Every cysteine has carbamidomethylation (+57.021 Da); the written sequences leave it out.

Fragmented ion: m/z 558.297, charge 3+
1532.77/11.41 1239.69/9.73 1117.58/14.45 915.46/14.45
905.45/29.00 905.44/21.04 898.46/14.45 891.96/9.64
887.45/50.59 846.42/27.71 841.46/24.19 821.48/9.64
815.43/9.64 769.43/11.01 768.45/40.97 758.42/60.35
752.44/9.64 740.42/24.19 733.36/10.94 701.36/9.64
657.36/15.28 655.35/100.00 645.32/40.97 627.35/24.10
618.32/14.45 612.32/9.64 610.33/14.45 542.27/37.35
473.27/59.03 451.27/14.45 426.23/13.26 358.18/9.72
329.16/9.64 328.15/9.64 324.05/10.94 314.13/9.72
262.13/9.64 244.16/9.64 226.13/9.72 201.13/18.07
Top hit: RGDVNLLM(ox)LGDPGTAK, probability 0.90
Molecular formula: C70H121N21O24S
Monoisotopic mass: 1671.8614 Da
Cleavages seen: 7 of 15
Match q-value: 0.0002
Matched peaks:
329.16: b3
473.27: y5
542.27: b5
627.35: a6
645.32: y7
655.35: b6
758.42: y8
898.46: b8-NH3
905.44: y9
915.46: b8

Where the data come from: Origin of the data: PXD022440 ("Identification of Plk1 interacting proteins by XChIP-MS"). The sample was sourced from Xenopus laevis. Sample details: material: chromatin immunoprecipitate from sperm nuclei replicated in egg extract; extract: formaldehyde cross-linked chromatin immunoprecipitation, in-gel tryptic digest. Digestion protease: trypsin. What were the spectra measured on? TripleTOF 4600.